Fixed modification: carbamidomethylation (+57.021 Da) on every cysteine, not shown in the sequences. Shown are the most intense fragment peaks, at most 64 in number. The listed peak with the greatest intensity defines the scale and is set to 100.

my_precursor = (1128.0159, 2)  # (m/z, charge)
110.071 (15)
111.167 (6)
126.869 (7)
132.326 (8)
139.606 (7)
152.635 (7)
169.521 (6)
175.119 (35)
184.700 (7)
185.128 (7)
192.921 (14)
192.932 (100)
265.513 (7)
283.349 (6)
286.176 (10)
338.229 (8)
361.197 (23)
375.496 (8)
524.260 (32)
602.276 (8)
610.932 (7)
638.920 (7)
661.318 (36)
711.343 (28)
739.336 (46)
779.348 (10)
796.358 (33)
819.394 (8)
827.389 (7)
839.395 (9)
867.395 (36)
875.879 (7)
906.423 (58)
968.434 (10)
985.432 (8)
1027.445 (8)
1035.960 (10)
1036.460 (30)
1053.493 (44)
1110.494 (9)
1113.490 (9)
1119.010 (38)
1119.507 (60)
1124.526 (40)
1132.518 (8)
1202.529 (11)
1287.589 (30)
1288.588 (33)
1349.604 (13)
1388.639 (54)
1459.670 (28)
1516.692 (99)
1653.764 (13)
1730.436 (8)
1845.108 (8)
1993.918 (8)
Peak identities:
mz,ion
175.119,y(1) +R
361.197,y(2) +W
524.260,y(3) +Y
661.318,y(4) +H
819.394,y(6) +GT
906.423,y(7) +S
1053.493,y(8) +F
1124.526,y(9) +A
1287.589,y(10) +Y
1388.639,y(11) +T
1459.670,y(12) +A
1516.692,y(13) +G
1653.764,y(14) +H
827.389,y(14) 2+
985.432,y(17) 2+ +SDN
1035.960,y(18) 2+ +T
185.128,b(2) +AL
286.176,b(3) +T
602.276,b(6) +SDN
739.336,b(7) +H
796.358,b(8) +G
867.395,b(9) +A
968.434,b(10) +T
1202.529,b(12) +YA
1349.604,b(13) +F
1036.460,y(8)-NH3
875.879,y(15)-NH3 2+
1027.445,y(18)-NH3 2+
1113.490,b(11)-H2O
711.343,a(7)
839.395,a(9)
1119.010,precursor-H2O 2+
1119.507,precursor-NH3 2+
110.071,imm(H)
1288.588,y(10) isotope
Putative peptide: ALTSDNHGATYAFSGTHYWR
Probability: 99%
Competing matches: nothing close
Modified residues: none
Chemical formula: C101H139N29O31
Error: -0.9 ppm
Species: Homo sapiens
Order not shown by the fragments: A1-L2, S4-N6, G15-T16

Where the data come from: Organism: Homo sapiens. Sample conditions: extract: depleted plasma, basic reversed-phase peptide fraction; fraction: 4. How were the ions fragmented? By HCD.